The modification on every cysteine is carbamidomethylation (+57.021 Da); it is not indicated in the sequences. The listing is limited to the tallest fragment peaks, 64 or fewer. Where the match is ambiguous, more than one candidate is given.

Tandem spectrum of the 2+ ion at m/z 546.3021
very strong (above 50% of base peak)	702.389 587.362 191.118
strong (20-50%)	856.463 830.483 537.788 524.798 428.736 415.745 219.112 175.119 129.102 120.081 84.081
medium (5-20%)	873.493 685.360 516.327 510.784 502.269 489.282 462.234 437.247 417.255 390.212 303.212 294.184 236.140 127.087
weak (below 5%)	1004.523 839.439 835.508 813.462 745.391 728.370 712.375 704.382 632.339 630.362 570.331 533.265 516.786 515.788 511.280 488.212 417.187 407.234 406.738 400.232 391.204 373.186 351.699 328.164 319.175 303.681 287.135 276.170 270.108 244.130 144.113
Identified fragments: y6 at 702.389 | a2 at 191.118 | y5 at 587.362 | imm F at 120.081 | y7-17 at 856.463 | imm K-17 at 84.081 | precursor-17(2+) at 537.788 | b2 at 219.112 | y1 at 175.119 | y7-17(2+) at 428.736 | y4 at 516.327 | y3 at 417.255 | y8-17(2+) at 502.269 | y7 at 873.493 | y7(2+) at 437.247 | y8(2+) at 510.784 | y2 at 303.212 | y6-17 at 685.360 | y5(2+) at 294.184 | b3 at 390.212 | b3-17 at 373.186 | b4-17 at 488.212 | y6(2+) at 351.699 | y5-17 at 570.331 | y3-17 at 400.232 | internal FK(carb) at 319.175 | internal K(carb)D at 287.135
Best hit: AFK(carb)DAVNKR
Assignment confidence: high, 90%
Next best: none in contention
Modified residues: carbamylation on K3; Formula: C47H78N16O14; Error: +1.2 ppm; Explained intensity: 71%; Cleavages seen: 8 of 8; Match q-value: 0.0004; Protein match: Bacterial DNA-binding family protein (hupB, A0A081V8L5); Residues: 84-92; Precursor neutral mass: 1090.590 Da; Order taken from the database: none

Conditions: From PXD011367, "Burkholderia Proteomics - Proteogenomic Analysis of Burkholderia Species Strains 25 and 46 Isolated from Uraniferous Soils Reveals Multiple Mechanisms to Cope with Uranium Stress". Sample source (organism): Burkholderia sp. H5.7(2011). The sample: strain: SRS-46; genome: SAMN08567954; material: cells; treatment: untreated (no uranium); dose: 0 µM uranium; time: 1 day; medium: 4 M medium with 0.04% yeast extract. The peptides come from proteins digested with trypsin. Mass spectrometer used: Q Exactive.